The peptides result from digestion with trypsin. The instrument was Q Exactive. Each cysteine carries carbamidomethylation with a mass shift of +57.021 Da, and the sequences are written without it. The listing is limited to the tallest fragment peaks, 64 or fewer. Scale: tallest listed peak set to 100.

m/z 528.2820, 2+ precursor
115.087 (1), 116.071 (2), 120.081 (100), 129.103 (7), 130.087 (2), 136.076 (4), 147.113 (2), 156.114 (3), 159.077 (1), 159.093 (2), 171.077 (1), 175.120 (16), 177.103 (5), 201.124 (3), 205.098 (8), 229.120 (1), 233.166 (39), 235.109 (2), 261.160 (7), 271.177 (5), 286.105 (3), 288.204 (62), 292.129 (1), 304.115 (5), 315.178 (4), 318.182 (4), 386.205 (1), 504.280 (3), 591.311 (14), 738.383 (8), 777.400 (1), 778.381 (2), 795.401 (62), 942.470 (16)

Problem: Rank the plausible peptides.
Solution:
1. LFGFSTDLR (confidence 99%)

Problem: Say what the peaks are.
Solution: 120.081 is immonium F; 175.120 is y1; 177.103 is internal FG-CO; 201.124 is internal DL-CO; 205.098 is internal FG; 229.120 is internal DL; 233.166 is a2; 235.109 is internal FS; 261.160 is b2; 271.177 is y2-NH3; 286.105 is internal STD-H2O; 288.204 is y2; 292.129 is internal GFS; 304.115 is internal STD; 318.182 is b3; 386.205 is y3-NH3; 504.280 is y4; 591.311 is y5; 738.383 is y6; 778.381 is y7-NH3; 795.401 is y7; 942.470 is y8

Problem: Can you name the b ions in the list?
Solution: b2 and b3.

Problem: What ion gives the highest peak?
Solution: The peak at m/z 120.081 belongs to immonium F, i.e. the immonium ion of phenylalanine.

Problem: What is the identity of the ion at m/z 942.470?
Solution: For m/z 942.470, the assignment is y8: the last 8 residues (FGFSTDLR), charge 1+.